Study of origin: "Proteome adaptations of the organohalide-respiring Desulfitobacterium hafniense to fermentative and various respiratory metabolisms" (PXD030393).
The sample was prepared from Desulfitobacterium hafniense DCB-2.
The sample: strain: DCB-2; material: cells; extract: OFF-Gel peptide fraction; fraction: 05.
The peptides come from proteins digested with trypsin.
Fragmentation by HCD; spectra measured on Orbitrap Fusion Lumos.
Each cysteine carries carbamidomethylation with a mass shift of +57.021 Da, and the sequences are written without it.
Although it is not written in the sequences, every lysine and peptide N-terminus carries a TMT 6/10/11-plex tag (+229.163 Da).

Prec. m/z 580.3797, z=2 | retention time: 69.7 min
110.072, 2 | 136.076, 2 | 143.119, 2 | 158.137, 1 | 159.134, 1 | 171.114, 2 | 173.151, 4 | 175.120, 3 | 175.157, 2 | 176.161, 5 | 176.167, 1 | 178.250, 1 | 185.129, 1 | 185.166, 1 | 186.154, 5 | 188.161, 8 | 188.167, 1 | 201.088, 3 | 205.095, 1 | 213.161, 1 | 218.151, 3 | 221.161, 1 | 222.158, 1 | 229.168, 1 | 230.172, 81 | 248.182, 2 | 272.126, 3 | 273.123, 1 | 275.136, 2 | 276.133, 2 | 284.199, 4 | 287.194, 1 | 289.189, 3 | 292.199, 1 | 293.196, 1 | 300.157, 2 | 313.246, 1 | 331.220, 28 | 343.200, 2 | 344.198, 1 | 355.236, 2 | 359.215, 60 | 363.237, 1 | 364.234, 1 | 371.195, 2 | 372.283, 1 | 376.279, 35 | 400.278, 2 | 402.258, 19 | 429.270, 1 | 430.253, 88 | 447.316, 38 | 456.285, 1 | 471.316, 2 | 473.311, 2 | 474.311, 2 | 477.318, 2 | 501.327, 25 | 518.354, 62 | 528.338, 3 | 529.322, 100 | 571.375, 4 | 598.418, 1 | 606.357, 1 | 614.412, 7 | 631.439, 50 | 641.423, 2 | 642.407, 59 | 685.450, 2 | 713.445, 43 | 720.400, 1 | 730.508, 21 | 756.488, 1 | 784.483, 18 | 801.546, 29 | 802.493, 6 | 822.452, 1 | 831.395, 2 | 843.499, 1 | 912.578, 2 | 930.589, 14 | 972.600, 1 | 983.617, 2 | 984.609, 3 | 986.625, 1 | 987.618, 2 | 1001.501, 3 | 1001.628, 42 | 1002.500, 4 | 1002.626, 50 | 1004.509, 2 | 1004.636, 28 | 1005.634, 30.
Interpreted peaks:
376.279 → y1
447.316 → y2
518.354 → y3
631.439 → y4
730.508 → y5
801.546 → y6
359.215 → b1
430.253 → b2
529.322 → b3
642.407 → b4
713.445 → b5
784.483 → b6
614.412 → y4-NH3
331.220 → a1
402.258 → a2
501.327 → a3
685.450 → a5
756.488 → a6
571.375 → parent-H2O(2+)
143.119 → int(AV-CO)
171.114 → int(AV)
185.129 → int(IA)
185.166 → int(VI-CO)
213.161 → int(VI)
284.199 → int(AVI)
355.236 → int(AVIA)
230.172 → tag ion
Suggested sequence: EAVIAAK [0.99]
Monoisotopic mass: 1158.7378 Da
Precursor error: +6.1 ppm
Share of listed intensity explained: 73%
Cleavages seen: 6 of 6
Species: Desulfitobacterium hafniense
Order not shown by the fragments: none